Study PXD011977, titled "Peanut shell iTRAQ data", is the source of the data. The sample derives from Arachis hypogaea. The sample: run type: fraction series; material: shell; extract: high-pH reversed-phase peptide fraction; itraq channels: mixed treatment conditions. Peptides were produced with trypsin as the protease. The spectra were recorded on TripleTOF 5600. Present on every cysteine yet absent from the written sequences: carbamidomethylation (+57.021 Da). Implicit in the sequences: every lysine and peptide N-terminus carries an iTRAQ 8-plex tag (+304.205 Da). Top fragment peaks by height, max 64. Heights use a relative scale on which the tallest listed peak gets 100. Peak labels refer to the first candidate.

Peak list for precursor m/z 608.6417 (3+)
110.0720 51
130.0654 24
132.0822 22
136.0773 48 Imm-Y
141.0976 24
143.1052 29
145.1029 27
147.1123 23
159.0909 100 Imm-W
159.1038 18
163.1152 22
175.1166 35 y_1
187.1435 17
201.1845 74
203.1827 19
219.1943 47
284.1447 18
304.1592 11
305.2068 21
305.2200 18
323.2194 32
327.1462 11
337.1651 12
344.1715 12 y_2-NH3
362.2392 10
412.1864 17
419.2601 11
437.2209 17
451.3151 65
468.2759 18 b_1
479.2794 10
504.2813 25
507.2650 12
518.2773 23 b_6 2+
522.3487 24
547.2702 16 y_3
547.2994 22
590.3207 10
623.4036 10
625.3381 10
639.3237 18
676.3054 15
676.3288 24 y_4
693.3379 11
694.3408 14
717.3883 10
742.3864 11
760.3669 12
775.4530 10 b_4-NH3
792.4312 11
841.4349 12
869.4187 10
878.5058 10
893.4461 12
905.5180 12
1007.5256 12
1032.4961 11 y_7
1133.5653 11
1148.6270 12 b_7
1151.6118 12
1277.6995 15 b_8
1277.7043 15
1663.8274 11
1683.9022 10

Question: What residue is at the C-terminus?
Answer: Arginine (R)

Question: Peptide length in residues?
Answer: Peptide length = 11 residues.

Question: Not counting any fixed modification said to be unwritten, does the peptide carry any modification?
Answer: Nope.

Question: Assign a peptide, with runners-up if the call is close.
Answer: YRPANEIEWWR
P(correct): 0.98

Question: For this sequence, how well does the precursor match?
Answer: That is an error of -21.3 ppm, since the calculated m/z is 608.6547.